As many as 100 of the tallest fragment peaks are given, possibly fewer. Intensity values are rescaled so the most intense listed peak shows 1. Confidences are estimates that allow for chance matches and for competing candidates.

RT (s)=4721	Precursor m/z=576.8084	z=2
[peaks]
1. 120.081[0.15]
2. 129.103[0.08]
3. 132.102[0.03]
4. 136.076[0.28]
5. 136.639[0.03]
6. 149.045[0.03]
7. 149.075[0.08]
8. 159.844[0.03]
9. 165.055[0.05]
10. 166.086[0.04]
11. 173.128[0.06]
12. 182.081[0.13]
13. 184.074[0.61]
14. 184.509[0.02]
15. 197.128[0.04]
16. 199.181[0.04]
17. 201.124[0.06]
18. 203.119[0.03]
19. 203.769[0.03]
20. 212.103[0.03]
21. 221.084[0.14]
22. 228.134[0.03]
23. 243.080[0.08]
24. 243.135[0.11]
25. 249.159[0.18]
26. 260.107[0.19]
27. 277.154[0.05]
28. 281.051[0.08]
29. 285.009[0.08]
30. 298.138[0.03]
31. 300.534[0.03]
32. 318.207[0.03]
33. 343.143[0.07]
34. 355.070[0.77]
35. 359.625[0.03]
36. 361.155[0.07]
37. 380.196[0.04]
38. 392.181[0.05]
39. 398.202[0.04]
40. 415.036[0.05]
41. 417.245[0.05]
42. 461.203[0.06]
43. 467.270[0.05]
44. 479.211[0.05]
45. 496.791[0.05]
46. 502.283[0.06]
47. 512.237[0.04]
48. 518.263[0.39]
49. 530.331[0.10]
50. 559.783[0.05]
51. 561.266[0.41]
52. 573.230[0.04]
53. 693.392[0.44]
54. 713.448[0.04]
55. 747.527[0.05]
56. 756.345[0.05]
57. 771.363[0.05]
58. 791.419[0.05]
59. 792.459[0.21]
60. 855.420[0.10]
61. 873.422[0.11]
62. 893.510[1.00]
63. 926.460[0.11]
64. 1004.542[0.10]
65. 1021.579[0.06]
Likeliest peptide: MQTVYLREI - near certain, 99%
Mods: none
Elemental formula: C51H85N13O15S
Theoretical neutral mass: 1151.6009 Da
Mass error: +1.2 ppm
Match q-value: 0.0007
From protein: Origin recognition complex subunit 5 (ORC5, O43913)
Protein positions: 265-273
Protein's organism: Homo sapiens
Order not shown by the fragments: R7-E8
Fragment annotation: 132.102 y1; 417.245 y3; 530.331 y4; 693.392 y5; 792.459 y6; 893.510 y7; 1021.579 y8; 260.107 b2; 361.155 b3; 243.135 y2-18; 1004.542 y8-17; 502.283 y8-18^2+; 243.080 b2-17; 343.143 b3-18; 136.076 Y immonium

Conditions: The sample was sourced from Homo sapiens. The samples were not digested with a protease. Mass spectrometer used: Orbitrap Ascend.